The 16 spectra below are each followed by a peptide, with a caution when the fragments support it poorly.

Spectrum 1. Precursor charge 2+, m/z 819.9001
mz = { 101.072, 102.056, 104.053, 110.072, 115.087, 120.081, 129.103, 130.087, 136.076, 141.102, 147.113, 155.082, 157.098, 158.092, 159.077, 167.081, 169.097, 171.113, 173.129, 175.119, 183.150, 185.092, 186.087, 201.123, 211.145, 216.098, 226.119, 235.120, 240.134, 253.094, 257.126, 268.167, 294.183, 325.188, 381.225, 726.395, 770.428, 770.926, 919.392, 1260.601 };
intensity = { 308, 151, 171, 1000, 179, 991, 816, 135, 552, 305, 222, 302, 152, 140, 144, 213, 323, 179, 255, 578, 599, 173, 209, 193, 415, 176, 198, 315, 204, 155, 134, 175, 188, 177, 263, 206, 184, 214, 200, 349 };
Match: TVS[Phospho]KVDHFLANEAK
Match probability: 0.50
Other candidates: T[Phospho]VSKVDHFLANEAK, probability 0.05
These differ only in where the modification sits.
Peak assignments under the best match:
102.056	immonium E
110.072	immonium H
120.081	immonium F
129.103	y1-H2O
130.087	y1-NH3
147.113	y1
173.129	a2
201.123	b2

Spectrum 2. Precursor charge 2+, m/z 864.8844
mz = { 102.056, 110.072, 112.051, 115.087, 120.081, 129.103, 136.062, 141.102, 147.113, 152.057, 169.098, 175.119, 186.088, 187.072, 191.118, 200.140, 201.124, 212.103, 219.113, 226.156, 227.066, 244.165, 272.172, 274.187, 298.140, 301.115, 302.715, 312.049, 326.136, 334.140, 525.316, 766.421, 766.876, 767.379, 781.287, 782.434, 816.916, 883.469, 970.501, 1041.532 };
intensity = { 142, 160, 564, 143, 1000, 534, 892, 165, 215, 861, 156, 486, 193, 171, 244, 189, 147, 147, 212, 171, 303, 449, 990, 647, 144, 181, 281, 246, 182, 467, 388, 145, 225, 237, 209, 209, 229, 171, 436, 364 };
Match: FADANAASTAADALS[Phospho]PR
Match probability: 0.99
Peak assignments:
120.081	immonium F
175.119	y1
191.118	a2
219.113	b2
272.172	y2
301.115	internal DAN
334.140	b3
525.316	y5-H3PO4
883.469	y9-H3PO4
970.501	y10-H3PO4
1041.532	y11-H3PO4

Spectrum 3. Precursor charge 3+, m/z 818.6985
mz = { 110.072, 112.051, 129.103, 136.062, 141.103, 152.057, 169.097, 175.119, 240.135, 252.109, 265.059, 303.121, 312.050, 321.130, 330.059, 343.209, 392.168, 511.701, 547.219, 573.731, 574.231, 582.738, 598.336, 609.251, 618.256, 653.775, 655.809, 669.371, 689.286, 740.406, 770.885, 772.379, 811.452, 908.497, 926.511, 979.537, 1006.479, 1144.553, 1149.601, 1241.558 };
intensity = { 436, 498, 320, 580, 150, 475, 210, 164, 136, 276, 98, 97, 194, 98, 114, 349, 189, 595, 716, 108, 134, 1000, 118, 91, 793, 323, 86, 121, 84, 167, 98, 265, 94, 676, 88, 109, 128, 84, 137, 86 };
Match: [Acetyl]-SNSHSTNHDAAAAAAPAAASVS[Phospho]PAR
Match probability: 0.75
Other candidates: [Acetyl]-SNSHSTNHDAAAAAAPAAAS[Phospho]VSPAR, probability 0.20
These differ only in where the modification sits.
Peak assignments under the best match:
110.072	immonium H
141.103	internal AP-CO
169.097	internal AP
175.119	y1
240.135	internal AAP
252.109	internal NH
265.059	internal S[Phospho]P
343.209	y3
511.701	b9²⁺
547.219	b10²⁺
573.731	b11-H2O²⁺
574.231	b11-H2O²⁺ isotope
582.738	b11²⁺
598.336	y6-H3PO4
609.251	b12-H2O²⁺
618.256	b12²⁺
653.775	b13²⁺
669.371	y7-H3PO4
740.406	y8-H3PO4
908.497	y10-H3PO4
979.537	y11-H3PO4
1006.479	y10

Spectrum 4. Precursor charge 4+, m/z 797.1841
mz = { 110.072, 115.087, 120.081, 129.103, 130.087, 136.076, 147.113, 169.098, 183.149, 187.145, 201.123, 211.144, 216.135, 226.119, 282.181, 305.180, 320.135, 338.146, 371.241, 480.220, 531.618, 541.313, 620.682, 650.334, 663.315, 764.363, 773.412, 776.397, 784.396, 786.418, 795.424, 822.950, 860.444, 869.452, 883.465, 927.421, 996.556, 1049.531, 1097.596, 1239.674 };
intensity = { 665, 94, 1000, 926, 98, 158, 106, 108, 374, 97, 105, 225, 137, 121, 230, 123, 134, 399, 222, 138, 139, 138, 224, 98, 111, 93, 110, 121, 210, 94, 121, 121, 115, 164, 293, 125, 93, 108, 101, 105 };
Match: EAHPDILTTAKAIGNGFPIAATIVNEHVASK
Match probability: 0.90
Peak assignments:
110.072	immonium H
120.081	immonium F
129.103	y1-H2O
130.087	y1-NH3
147.113	y1
183.149	internal PI-CO
211.144	internal PI
216.135	y2-H2O
282.181	internal PIA
305.180	y3
320.135	b3-H2O
338.146	b3
480.220	internal VNEH
541.313	y5
663.315	b6
776.397	b7
784.396	y7
786.418	b16-H2O²⁺
795.424	b16²⁺
860.444	b17-NH3²⁺
883.465	y8
996.556	y9
1049.531	b10
1097.596	y10
1239.674	y12

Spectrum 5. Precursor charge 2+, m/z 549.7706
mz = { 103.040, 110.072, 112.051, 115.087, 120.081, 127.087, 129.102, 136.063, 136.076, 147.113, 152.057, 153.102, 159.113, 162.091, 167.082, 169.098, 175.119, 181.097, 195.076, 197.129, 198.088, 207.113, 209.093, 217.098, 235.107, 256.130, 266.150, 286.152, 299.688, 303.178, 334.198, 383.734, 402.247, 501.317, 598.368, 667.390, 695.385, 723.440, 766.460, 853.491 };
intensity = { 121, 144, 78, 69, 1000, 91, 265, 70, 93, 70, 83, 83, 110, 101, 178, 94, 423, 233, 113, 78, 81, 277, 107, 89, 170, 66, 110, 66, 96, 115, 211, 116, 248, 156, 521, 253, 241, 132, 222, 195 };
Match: FSVS[Phospho]PVVQR
Match probability: 0.99
Peak assignments:
120.081	immonium F
175.119	y1
197.129	internal PV
207.113	a2
217.098	b2-H2O
235.107	b2
286.152	y2-NH3
299.688	y5²⁺
303.178	y2
334.198	y6-H3PO4²⁺
383.734	y7-H3PO4²⁺
402.247	y3
501.317	y4
598.368	y5
667.390	y6-H3PO4
766.460	y7-H3PO4
853.491	y8-H3PO4

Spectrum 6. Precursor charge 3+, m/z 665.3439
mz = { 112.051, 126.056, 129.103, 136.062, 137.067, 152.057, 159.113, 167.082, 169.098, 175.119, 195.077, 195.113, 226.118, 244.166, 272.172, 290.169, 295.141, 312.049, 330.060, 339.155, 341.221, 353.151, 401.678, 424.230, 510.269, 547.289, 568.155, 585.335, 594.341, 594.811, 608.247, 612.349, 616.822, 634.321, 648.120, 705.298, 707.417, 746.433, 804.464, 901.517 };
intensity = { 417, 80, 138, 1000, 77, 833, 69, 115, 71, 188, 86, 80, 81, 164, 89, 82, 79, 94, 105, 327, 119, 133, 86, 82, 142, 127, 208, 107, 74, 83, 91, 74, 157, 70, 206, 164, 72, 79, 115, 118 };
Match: KGSAS[Phospho]PPPPPPPPPPATPPK
Match probability: 0.75
Other candidates: KGS[Phospho]ASPPPPPPPPPPATPPK, probability 0.15
These differ only in where the modification sits.
Peak assignments under the best match:
129.103	y1-H2O
169.098	b2-NH3
244.166	y2
341.221	y3
353.151	b7²⁺
401.678	b8²⁺
510.269	b6-H3PO4
608.247	b6
705.298	b7
707.417	y7
804.464	y8
901.517	y9

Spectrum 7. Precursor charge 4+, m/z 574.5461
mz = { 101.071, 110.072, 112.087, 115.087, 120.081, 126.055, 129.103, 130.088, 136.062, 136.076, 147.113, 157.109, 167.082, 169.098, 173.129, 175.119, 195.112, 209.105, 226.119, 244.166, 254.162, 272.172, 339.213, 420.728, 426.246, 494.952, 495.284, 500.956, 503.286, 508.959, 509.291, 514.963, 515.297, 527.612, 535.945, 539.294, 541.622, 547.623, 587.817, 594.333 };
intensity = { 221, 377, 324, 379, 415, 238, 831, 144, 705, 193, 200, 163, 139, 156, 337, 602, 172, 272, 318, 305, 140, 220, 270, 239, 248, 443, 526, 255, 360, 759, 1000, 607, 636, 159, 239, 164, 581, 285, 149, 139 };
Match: RPLS[Phospho]PAQPPPPPPAPEKDAPR
Match probability: 0.50
Peak assignments:
101.071	immonium Q
112.087	immonium R-NH3
157.109	y1-H2O
175.119	y1
254.162	b2
272.172	y2
539.294	y10²⁺
587.817	y11²⁺

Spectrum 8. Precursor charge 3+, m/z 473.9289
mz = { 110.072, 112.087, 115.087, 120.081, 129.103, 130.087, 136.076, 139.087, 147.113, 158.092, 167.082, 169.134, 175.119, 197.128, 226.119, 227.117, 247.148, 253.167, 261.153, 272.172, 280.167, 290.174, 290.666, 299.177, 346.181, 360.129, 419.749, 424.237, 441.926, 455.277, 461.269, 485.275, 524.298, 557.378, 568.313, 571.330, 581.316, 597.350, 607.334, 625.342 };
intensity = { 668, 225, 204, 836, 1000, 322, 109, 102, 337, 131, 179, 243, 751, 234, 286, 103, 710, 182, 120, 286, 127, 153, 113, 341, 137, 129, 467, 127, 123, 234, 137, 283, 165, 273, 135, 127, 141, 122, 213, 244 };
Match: KGAT[Phospho]PSQIGVILR
Match probability: 0.50
Other candidates: KGATPS[Phospho]QIGVILR, probability 0.40
These differ only in where the modification sits.
Peak assignments under the best match:
112.087	immonium R-NH3
120.081	b3-H2O²⁺
158.092	y1-NH3
175.119	y1
461.269	b10-H3PO4²⁺
557.378	y5
597.350	y12-H3PO4²⁺

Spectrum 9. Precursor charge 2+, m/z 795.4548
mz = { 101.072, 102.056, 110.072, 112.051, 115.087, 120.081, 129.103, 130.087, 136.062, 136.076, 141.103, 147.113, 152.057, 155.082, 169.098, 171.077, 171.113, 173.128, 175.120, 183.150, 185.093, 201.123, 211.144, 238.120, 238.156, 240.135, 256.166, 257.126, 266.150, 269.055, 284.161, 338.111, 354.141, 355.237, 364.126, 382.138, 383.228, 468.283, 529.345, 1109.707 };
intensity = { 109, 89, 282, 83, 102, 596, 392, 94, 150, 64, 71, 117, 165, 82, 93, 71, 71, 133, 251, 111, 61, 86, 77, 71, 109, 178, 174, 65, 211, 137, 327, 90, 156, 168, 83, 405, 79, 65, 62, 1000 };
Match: S[Phospho]TLVPGTVLILLAGR
Match probability: 0.70
Other candidates: ST[Phospho]LVPGTVLILLAGR, probability 0.20
These differ only in where the modification sits.
Peak assignments under the best match:
171.077	b2-H3PO4
175.120	y1
269.055	b2
284.161	b3-H3PO4
354.141	a3
355.237	internal LLAG
364.126	b3-H2O
382.138	b3
383.228	b4-H3PO4
468.283	internal PGTVL
529.345	y5
1109.707	y11

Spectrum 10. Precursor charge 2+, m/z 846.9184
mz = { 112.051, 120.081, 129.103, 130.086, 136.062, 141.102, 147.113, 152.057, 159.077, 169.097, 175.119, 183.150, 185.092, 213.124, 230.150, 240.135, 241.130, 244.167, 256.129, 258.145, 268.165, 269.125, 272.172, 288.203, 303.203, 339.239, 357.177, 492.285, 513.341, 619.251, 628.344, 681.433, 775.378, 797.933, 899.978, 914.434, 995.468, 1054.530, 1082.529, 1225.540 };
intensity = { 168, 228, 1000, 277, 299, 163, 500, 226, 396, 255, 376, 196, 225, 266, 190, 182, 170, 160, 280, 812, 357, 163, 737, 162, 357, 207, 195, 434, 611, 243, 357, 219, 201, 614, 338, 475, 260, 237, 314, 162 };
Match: RGEAS[Phospho]SISGSPAPLGVK
Match probability: 0.25
Other candidates: RGEASSISGS[Phospho]PAPLGVK, probability 0.25; RGEASS[Phospho]ISGSPAPLGVK, probability 0.20; RGEASSIS[Phospho]GSPAPLGVK, probability 0.20
These differ only in where the modification sits.
Peak assignments under the best match:
129.103	y1-H2O
130.086	y1-NH3
147.113	y1
240.135	internal ISG-H2O
256.129	internal SPA
258.145	internal ISG
268.165	internal PLG
303.203	y3
513.341	y5
681.433	y7
797.933	prec-H3PO4²⁺
914.434	b10-H3PO4
1082.529	b12-H3PO4

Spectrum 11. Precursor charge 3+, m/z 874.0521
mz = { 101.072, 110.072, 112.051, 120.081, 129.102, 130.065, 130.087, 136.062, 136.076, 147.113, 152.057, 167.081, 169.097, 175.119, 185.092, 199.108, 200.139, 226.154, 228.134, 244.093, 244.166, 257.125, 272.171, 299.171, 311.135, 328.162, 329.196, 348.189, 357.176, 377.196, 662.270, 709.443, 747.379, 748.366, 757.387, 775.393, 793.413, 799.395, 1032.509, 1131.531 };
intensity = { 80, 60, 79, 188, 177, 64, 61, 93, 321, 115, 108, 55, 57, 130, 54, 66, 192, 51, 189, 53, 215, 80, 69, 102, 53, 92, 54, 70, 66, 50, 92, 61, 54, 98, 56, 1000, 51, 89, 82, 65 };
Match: LNAAAPFSSSSSSSSSVSS[Phospho]PSENQPK
Match probability: 0.30
Other candidates: LNAAAPFSSSSSSSSSVS[Phospho]SPSENQPK, probability 0.10
These differ only in where the modification sits.
Peak assignments under the best match:
101.072	immonium Q
120.081	immonium F
129.102	y1-H2O
130.087	y1-NH3
147.113	y1
200.139	a2
226.154	y2-H2O
228.134	b2
244.166	y2
257.125	internal NAA
299.171	b3
328.162	internal NAAA
799.395	y7

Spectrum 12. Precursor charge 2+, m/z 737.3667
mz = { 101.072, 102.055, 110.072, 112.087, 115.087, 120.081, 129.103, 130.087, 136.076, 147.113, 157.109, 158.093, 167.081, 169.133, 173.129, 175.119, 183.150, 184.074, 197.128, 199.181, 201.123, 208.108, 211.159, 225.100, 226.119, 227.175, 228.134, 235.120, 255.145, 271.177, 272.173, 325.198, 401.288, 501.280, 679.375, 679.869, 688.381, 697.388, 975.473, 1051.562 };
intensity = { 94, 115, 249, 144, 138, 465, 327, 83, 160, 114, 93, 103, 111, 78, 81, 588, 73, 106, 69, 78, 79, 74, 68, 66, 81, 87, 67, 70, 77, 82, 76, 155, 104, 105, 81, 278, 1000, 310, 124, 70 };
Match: RVS[Phospho]GMYLGEILR
Match probability: 0.90
Peak assignments:
102.055	immonium E
112.087	immonium R-NH3
136.076	immonium Y
157.109	y1-H2O
158.093	y1-NH3
175.119	y1
271.177	y2-NH3
325.198	b3-H3PO4
401.288	y3
688.381	prec-H3PO4²⁺
975.473	b9-H3PO4
1051.562	y9

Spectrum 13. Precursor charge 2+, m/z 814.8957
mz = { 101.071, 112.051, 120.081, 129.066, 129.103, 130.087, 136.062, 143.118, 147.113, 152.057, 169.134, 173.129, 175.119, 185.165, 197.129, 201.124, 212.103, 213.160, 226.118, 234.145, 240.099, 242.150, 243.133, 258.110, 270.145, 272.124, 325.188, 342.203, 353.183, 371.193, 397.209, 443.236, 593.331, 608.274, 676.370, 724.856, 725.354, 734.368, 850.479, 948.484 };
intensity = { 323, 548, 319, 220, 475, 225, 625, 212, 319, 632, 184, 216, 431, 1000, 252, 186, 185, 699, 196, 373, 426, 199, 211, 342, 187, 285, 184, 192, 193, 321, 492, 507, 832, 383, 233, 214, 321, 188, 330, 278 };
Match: VLEQLS[Phospho]GQTPVYSK
Match probability: 0.55
Other candidates: VLEQLSGQT[Phospho]PVYSK, probability 0.30
These differ only in where the modification sits.
Peak assignments under the best match:
101.071	immonium Q
129.103	y1-H2O
130.087	y1-NH3
147.113	y1
185.165	a2
213.160	b2
234.145	y2
342.203	b3
353.183	internal LEQ-H2O
371.193	internal LEQ
397.209	y3
593.331	y5
676.370	y6-H2O
948.484	y9-H3PO4

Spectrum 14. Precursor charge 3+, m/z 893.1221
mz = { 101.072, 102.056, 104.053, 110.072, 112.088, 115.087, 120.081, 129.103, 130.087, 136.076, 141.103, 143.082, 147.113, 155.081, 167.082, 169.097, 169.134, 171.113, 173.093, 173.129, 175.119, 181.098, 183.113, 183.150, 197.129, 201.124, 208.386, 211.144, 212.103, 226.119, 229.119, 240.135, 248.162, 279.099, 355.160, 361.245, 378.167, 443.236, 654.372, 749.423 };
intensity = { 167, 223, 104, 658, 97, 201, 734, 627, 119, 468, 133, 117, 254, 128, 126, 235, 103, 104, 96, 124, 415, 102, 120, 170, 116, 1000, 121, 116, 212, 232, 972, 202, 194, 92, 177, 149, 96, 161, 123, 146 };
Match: VEVDYLNGVHTFSPQEISAMVLTK
Match probability: 0.60
Peak assignments:
101.072	immonium Q
102.056	immonium E
104.053	immonium M
110.072	immonium H
120.081	immonium F
129.103	y1-H2O
130.087	y1-NH3
136.076	immonium Y
147.113	y1
201.124	a2
226.119	internal PQ
229.119	b2
248.162	y2
279.099	internal DY
355.160	internal PQE
361.245	y3
378.167	internal VDY
749.423	y7

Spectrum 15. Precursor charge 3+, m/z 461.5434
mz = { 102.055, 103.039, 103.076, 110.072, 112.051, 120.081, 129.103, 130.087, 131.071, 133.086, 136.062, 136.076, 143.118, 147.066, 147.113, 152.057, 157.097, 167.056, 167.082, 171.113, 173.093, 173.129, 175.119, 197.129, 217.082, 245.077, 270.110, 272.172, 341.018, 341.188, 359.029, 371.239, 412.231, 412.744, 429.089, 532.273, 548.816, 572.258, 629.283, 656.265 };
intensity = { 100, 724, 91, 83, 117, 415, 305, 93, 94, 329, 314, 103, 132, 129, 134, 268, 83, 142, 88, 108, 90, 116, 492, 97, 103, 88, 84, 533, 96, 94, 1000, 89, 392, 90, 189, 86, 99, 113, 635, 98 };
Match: VGIADTVGC[Carbamidomethyl]AS[Phospho]PR
Match probability: 0.99
Peak assignments:
129.103	a2
157.097	b2
175.119	y1
272.172	y2
341.188	y3-H3PO4
412.231	y4-H3PO4
572.258	y5-H3PO4
629.283	y6-H3PO4

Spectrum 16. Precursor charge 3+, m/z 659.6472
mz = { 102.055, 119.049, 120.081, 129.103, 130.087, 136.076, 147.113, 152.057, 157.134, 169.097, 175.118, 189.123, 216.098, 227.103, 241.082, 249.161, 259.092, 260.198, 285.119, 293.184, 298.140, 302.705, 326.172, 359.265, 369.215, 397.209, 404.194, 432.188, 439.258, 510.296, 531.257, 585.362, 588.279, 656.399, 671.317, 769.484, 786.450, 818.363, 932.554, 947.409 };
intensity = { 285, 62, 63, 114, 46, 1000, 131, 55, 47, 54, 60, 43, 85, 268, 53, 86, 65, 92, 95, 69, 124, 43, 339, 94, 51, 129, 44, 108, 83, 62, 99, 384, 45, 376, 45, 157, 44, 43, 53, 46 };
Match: TNS[Phospho]FVGTEEYIAPEVIK
Match probability: 0.90
Other candidates: TNSFVGT[Phospho]EEYIAPEVIK, probability 0.05
These differ only in where the modification sits.
Peak assignments under the best match:
102.055	immonium E
120.081	immonium F
129.103	y1-H2O
130.087	y1-NH3
136.076	immonium Y
147.113	y1
169.097	internal AP
216.098	b2
227.103	internal PE
241.082	internal EE-H2O
259.092	internal EE
260.198	y2
285.119	b3-H3PO4
293.184	y5²⁺
298.140	internal APE
326.172	internal PEV
359.265	y3
397.209	internal APEV
432.188	b4-H3PO4
439.258	internal PEVI
531.257	b5-H3PO4
585.362	y5
588.279	b6-H3PO4
656.399	y6
769.484	y7
818.363	b8-H3PO4
932.554	y8
947.409	b9-H3PO4

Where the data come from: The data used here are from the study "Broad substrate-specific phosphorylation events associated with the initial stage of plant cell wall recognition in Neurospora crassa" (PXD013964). The sample comes from Neurospora crassa. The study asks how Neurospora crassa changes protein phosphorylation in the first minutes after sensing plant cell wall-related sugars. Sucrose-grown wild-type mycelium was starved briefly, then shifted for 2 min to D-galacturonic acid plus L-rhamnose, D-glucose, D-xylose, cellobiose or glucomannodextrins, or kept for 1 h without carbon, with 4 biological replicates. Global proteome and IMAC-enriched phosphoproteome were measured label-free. The proteins had been digested by trypsin. Instrument = Q Exactive.